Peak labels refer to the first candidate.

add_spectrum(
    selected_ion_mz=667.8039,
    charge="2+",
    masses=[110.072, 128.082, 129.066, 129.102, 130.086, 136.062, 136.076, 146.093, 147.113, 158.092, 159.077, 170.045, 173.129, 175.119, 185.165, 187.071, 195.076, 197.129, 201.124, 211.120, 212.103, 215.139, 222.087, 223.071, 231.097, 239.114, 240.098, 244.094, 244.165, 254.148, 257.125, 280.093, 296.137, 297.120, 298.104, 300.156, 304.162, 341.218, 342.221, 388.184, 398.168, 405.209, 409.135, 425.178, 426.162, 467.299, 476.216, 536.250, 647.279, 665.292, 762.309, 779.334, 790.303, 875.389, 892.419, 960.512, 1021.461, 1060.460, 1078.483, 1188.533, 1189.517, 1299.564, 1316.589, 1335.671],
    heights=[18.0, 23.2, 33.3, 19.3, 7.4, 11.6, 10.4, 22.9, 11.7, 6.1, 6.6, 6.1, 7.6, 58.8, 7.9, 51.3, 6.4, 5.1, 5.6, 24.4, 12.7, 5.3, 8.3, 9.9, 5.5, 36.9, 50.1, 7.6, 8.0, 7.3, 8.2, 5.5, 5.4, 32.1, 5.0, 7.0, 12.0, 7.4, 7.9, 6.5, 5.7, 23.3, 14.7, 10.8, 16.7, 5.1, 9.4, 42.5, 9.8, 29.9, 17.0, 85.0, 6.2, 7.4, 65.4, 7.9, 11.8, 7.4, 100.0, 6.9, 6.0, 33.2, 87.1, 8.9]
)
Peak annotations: 1078.483 is y9, 779.334 is y6, 892.419 is y7, 175.119 is y1, 187.071 is int GE, 240.098 is b2-NH3, 536.250 is y4, 239.114 is b2-H2O, 297.120 is b3-NH3, 665.292 is y5, 405.209 is y3, 762.309 is y6-NH3, 426.162 is b4-NH3, 304.162 is y2, 1021.461 is y8, 425.178 is b4-H2O, 647.279 is y5-H2O, 257.125 is b2, 244.094 is int NE, 875.389 is y7-NH3, 300.156 is int GEL, 1188.533 is y10-H2O, 159.077 is int GE-CO, 388.184 is y3-NH3, 158.092 is y1-NH3, 1189.517 is y10-NH3, 231.097 is int TE, 296.137 is b3-H2O
Suggested sequence: QQGELNEMTER - very strong, 99%
Calculated mass: 1333.5932 Da
Intensity explained: 60%
Order not shown by the fragments: none

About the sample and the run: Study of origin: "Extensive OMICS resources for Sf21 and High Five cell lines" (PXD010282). Organisms in this study: Spodoptera frugiperda and Trichoplusia ni. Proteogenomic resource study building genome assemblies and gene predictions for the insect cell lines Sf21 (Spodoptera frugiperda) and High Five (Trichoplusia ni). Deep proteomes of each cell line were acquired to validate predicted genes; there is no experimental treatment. Sample conditions: strain: Sf21; material: cells; extract: tryptic peptides, high pH reversed-phase prefractionated; method: MaxQuant Andromeda peak list, HCD FTMS. The proteins had been digested by trypsin. Where isotope peaks gave a fragment's charge, it was converted to its singly charged m/z.